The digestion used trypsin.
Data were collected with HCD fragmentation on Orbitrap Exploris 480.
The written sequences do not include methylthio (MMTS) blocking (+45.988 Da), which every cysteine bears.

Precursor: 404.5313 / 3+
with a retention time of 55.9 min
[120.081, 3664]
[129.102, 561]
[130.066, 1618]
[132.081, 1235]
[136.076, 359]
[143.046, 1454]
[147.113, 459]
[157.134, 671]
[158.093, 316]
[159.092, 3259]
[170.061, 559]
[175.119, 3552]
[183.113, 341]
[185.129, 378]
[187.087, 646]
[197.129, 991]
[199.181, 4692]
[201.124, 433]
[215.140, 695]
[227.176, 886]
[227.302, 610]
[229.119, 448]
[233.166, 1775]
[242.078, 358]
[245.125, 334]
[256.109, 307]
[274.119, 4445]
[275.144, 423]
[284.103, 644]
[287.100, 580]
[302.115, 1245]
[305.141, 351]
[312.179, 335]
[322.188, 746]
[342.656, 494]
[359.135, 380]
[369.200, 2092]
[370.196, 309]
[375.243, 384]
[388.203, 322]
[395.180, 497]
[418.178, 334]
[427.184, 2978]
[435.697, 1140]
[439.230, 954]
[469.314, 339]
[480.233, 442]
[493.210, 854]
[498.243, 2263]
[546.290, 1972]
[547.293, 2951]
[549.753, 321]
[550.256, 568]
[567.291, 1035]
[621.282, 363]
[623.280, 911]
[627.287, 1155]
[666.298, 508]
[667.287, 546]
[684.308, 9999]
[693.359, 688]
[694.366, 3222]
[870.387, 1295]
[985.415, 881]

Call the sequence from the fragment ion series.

The precursor, m/z 404.5313 with charge state 3+, has neutral mass 1210.572 Da.

From a start of water plus a proton (19.018), the y ions read from the C-terminal end:
y1 175.119: +156.101 = R
y2 312.179: +137.060 = H
y3 369.200: +57.021 = G
y4 498.243: +129.043 = E
y5 627.287: +129.044 = E
y6 684.308: +57.021 = G
y7 870.387: +186.079 = W
y8 985.415: +115.028 = D
From the final y ion to the full peptide (MH+): 226.16 = a mass that would fit L/I + L/I

What the steps support is <gap 226.16>DWGEEGHR; they leave the rest open.

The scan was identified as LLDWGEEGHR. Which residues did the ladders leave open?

Gap 226.16 -> LL (226.168)
Calculated mass 1210.573 Da; observed 1210.572 Da.

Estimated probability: 0.99
Interpreted peaks:
- 175.119: y1 +R
- 312.179: y2 +H
- 369.200: y3 +G
- 498.243: y4 +E
- 627.287: y5 +E
- 684.308: y6 +G
- 342.656: y6++
- 870.387: y7 +W
- 435.697: y7++
- 985.415: y8 +D
- 493.210: y8++
- 549.753: y9++ +L
- 227.176: b2 +LL
- 158.093: y1-NH3
- 480.233: y4-H2O
- 305.141: y5-H2O++
- 666.298: y6-H2O
- 667.287: y6-NH3
- 427.184: y7-NH3++
- 567.291: b5-H2O
- 199.181: a2
- 201.124: internal LD-CO
- 229.119: internal LD
- 274.119: internal DW-CO
- 302.115: internal DW
- 359.135: internal DWG
- 159.092: immonium W